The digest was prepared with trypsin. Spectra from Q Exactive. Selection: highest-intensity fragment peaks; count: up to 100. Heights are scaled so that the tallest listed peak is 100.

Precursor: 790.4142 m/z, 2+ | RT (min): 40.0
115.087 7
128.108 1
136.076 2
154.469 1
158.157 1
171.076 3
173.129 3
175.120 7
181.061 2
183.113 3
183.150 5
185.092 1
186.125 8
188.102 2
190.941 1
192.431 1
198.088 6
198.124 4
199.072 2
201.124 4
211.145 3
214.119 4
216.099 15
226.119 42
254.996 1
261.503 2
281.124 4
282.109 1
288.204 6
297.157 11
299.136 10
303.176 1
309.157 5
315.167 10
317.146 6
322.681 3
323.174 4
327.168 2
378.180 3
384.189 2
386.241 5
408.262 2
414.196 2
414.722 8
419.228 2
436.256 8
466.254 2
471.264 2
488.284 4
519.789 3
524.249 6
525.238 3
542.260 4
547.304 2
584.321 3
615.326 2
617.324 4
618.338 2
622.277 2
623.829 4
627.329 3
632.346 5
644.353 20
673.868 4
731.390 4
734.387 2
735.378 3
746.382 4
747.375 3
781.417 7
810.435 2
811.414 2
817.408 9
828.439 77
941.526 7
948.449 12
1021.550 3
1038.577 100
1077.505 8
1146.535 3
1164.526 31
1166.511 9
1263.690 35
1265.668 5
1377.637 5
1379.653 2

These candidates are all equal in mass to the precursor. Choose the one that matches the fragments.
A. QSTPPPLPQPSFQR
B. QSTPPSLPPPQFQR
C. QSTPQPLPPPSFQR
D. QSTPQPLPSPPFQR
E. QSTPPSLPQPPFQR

Option D, QSTPQPLPSPPFQR. Matched b and y ion counts: 7 for A, 7 for B, 15 for C, 17 for D and 9 for E.

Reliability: confident, 99%
What each peak is: 175.120 is y1, 183.150 is int. PL-CO, 185.092 is int. PS, 188.102 is a2, 198.088 is b2-H2O, 198.124 is int. PQ-CO, 199.072 is b2-NH3, 211.145 is int. PL, 216.099 is b2, 226.119 is int. PQ, 299.136 is b3-H2O, 303.176 is y2, 309.157 is int. TPQ-H2O, 317.146 is b3, 323.174 is int. PQP, 327.168 is int. TPQ, 414.196 is b4, 414.722 is y7++, 436.256 is int. PQPL, 471.264 is y8++, 519.789 is y9++, 524.249 is b5-H2O, 525.238 is b5-NH3, 542.260 is b5, 547.304 is y4, 622.277 is b6-NH3, 623.829 is y11-NH3++, 627.329 is y5-NH3, 632.346 is y11++, 644.353 is y5, 673.868 is y12-H2O++, 731.390 is y6, 734.387 is b7-H2O, 735.378 is b7-NH3, 781.417 is precursor-H2O++, 810.435 is y7-H2O, 811.414 is y7-NH3, 828.439 is y7, 941.526 is y8, 1021.550 is y9-NH3, 1038.577 is y9, 1263.690 is y11
Probably co-isolated: VTNVSEMAEEAELR (2+, m/z 789.38): 201.124 is b2, 288.204 is y2, 315.167 is b3, 488.284 is y4, 617.324 is y5, 817.408 is y7, 948.449 is y8, 1164.526 is y10, 1377.637 is y12